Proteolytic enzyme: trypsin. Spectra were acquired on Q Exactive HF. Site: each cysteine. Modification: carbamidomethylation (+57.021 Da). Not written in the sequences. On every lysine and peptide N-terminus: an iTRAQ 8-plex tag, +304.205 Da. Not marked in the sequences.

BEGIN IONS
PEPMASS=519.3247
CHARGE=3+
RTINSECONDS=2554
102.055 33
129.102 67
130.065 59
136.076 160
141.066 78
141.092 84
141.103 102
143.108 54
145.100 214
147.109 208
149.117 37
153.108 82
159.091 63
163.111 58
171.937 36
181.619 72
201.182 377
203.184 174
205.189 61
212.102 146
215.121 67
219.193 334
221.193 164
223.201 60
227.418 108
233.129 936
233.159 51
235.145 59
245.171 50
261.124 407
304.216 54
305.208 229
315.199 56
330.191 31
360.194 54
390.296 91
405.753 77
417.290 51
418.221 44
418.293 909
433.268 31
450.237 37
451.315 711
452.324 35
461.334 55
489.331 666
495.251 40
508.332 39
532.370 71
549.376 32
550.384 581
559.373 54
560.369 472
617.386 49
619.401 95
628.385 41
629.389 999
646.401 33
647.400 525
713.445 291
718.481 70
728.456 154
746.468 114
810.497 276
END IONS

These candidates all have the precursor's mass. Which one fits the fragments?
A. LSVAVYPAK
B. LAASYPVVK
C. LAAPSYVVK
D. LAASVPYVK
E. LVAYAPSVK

D

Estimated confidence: very strong, 99%
Marked peaks: 136.076 = imm. Y | 233.129 = internal PY-CO | 261.124 = internal PY | 390.296 = a1 | 405.753 = y4^2 | 418.293 = b1 | 451.315 = y1 | 461.334 = a2 | 489.331 = b2 | 532.370 = a3 | 550.384 = y2 | 560.369 = b3 | 619.401 = a4 | 629.389 = b4-H2O | 647.400 = b4 | 713.445 = y3 | 728.456 = b5-H2O | 746.468 = b5 | 810.497 = y4